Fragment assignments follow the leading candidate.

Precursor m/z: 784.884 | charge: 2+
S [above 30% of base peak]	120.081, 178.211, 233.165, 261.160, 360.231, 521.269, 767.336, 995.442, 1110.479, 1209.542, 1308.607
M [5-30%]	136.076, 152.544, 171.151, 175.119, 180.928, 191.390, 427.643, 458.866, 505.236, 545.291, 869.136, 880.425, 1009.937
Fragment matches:
ion	m/z
y1 +R	175.119
y5	521.269
y7 +MD	767.336
y8 +I	880.425
y9 +D	995.442
y10 +D	1110.479
y11 +V	1209.542
y12 +V	1308.607
b2 +FI	261.160
b3 +V	360.231
a2	233.165
F immonium	120.081
Match: FIVVDDIMDGSTTR
Reliability: secure
PTMs: none
Calculated mass: 1567.7552 Da
Intensity explained: 79%
Protein: Farnesyl pyrophosphate synthase (LOC113504364, A0A7E5WP20)
Protein positions: 131-144
Neutral mass: 1567.753 Da
Termini: one end was not made by the enzyme
Order not fixed by the main ion series: F1-I2, M8-D9, G10-T13

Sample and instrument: The study's record names Spodoptera frugiperda and Trichoplusia ni. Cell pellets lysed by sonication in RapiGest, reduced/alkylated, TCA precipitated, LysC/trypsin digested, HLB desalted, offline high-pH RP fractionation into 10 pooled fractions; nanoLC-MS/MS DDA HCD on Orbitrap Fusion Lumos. Recorded for this sample: strain: High Five; material: cells; extract: tryptic peptides, high pH reversed-phase prefractionated; method: MaxQuant Andromeda peak list, HCD FTMS. Proteins were cut into peptides with trypsin. Peaks come from MaxQuant's processed lists, in which most multiply charged fragments are given as 1+.